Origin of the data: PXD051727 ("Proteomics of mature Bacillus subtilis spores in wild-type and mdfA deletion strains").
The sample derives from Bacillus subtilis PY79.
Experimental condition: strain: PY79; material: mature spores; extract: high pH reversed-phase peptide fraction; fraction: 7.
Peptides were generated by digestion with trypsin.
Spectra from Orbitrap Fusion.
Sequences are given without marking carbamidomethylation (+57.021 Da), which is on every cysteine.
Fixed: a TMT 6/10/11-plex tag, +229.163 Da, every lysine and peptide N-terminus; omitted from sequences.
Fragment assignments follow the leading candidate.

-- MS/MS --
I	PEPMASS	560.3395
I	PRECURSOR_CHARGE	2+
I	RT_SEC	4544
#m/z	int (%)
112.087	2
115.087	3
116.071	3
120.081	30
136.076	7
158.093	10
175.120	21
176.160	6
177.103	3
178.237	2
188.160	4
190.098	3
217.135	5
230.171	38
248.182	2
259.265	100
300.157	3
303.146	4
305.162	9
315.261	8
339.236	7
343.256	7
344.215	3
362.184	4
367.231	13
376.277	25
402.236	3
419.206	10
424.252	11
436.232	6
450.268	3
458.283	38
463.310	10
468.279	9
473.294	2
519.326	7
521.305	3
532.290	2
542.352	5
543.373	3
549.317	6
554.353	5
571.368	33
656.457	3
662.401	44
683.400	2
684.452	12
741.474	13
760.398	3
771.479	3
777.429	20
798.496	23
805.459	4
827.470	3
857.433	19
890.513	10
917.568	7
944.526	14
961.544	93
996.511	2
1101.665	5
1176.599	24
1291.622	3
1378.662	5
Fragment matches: 112.087 -> Imm-R-NH3; 120.081 -> Imm-F; 158.093 -> y1-NH3; 175.120 -> y1; 230.171 -> tag ion; 305.162 -> y2-NH3; 315.261 -> a1; 343.256 -> b1; 362.184 -> y3-NH3; 419.206 -> y4-NH3; 436.232 -> y4; 458.283 -> b2; 532.290 -> y5-NH3; 543.373 -> a3; 549.317 -> y5; 571.368 -> b3; 656.457 -> a4; 662.401 -> y6; 684.452 -> b4; 741.474 -> b5; 760.398 -> y7-NH3; 777.429 -> y7; 798.496 -> b6
Peptide candidates:
1) IDLIGGFR [0.99]
Chemical formula: C49[13C]4H87N12[15N]O13
Theoretical neutral mass: 1118.6651 Da
Bonds covered: 7 of 7
Source protein: Putative aminopeptidase YhfE (yhfE, O07603)
Location: 87-94
Order not shown by the fragments: none